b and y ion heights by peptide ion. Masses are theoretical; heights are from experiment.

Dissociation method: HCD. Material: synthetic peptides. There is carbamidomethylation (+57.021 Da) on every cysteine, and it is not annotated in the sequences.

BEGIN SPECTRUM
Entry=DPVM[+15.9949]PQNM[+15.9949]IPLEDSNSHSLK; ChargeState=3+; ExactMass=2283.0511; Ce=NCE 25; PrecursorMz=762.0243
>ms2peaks
(147.113; 4) "y(1)"|(213.087; 3) "b(2)"|(260.197; 2) "y(2)"|(312.155; 13) "b(3)"|(347.229; 3) "y(3)"
(386.701; 2) "y(7)^2"|(444.215; 2) "y(8)^2"|(459.191; 28) "b(4)"|(508.736; 3) "y(9)^2"|(565.278; 3) "y(10)^2"
(613.804; 67) "y(11)^2"|(670.346; 5) "y(12)^2"|(684.302; 1) "b(6)"|(685.363; 3) "y(6)"|(772.395; 7) "y(7)"
(798.345; 19) "b(7)"|(800.885; 4) "y(14)^2"|(887.422; 13) "y(8)"|(913.441; 82) "y(16)^2"|(945.380; 24) "b(8)"
(969.422; 3) "b(17)^2"|(986.959; 19) "y(17)^2"|(1016.464; 15) "y(9)"|(1058.464; 25) "b(9)"|(1129.548; 8) "y(10)"
(1226.601; 100) "y(11)"|(1339.685; 2) "y(12)"
END SPECTRUM

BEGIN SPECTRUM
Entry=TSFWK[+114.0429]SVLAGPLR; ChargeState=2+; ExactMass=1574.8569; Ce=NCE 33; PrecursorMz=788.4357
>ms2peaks
(175.119; 10) "y(1)"|(189.087; 4) "b(2)"|(336.155; 9) "b(3)"|(385.256; 7) "y(3)"|(442.277; 28) "y(4)"
(513.314; 31) "y(5)"|(522.235; 4) "b(4)"|(620.862; 23) "y(10)^2"|(626.398; 34) "y(6)"|(694.396; 5) "y(11)^2"
(725.467; 19) "y(7)"|(764.373; 9) "b(5)"|(812.499; 100) "y(8)"|(950.473; 4) "b(7)"|(1054.637; 58) "y(9)"
(1240.716; 22) "y(10)"
END SPECTRUM

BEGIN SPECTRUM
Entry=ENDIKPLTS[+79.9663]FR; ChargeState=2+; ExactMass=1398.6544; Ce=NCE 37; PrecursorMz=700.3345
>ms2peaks
(175.119; 18) "y(1)"|(244.093; 9) "b(2)"|(322.187; 25) "y(2)"|(359.120; 100) "b(3)"|(472.204; 5) "b(4)"
(697.352; 2) "b(6)"|(800.370; 13) "y(6)"|(928.465; 3) "y(7)"
END SPECTRUM

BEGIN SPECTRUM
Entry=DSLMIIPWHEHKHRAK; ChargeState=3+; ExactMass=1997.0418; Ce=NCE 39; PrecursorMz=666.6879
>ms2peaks
(147.113; 23) "y(1)"|(203.066; 27) "b(2)"|(316.150; 51) "b(3)"|(374.251; 22) "y(3)"|(388.736; 4) "y(6)^2"
(447.191; 16) "b(4)"|(453.257; 4) "y(7)^2"|(511.310; 45) "y(4)"|(521.786; 54) "y(8)^2"|(560.275; 3) "b(5)"
(614.826; 22) "y(9)^2"|(639.405; 25) "y(5)"|(663.352; 100) "y(10)^2"|(719.894; 24) "y(11)^2"|(776.464; 62) "y(6)"
(841.957; 4) "y(13)^2"|(905.506; 41) "y(7)"|(1042.565; 35) "y(8)"|(1228.645; 11) "y(9)"|(1325.697; 23) "y(10)"
(1438.781; 3) "y(11)"
END SPECTRUM

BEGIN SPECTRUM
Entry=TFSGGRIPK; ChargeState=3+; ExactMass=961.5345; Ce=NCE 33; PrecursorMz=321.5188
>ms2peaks
(147.113; 51) "y(1)"|(244.166; 67) "y(2)"|(249.123; 8) "b(2)"|(314.200; 17) "y(6)^2"|(357.250; 6) "y(3)"
(357.716; 30) "y(7)^2"|(513.351; 5) "y(4)"|(570.372; 32) "y(5)"|(627.394; 100) "y(6)"|(714.426; 83) "y(7)"
END SPECTRUM

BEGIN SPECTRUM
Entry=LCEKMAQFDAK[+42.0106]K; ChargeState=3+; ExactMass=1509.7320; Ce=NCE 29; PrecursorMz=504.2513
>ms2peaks
(147.113; 10) "y(1)"|(274.122; 14) "b(2)"|(317.218; 11) "y(2)"|(325.679; 4) "y(5)^2"|(367.172; 1) "b(6)^2"
(388.255; 20) "y(3)"|(403.165; 2) "b(3)"|(431.202; 2) "b(7)^2"|(490.747; 1) "y(8)^2"|(503.282; 31) "y(4)"
(531.260; 1) "b(4)"|(554.795; 13) "y(9)^2"|(619.316; 27) "y(10)^2"|(650.351; 41) "y(5)"|(662.300; 3) "b(5)"
(699.331; 100) "y(11)^2"|(733.337; 6) "b(6)"|(778.409; 9) "y(6)"|(849.446; 14) "y(7)"|(861.396; 5) "b(7)"
(980.487; 16) "y(8)"|(1108.582; 3) "y(9)"
END SPECTRUM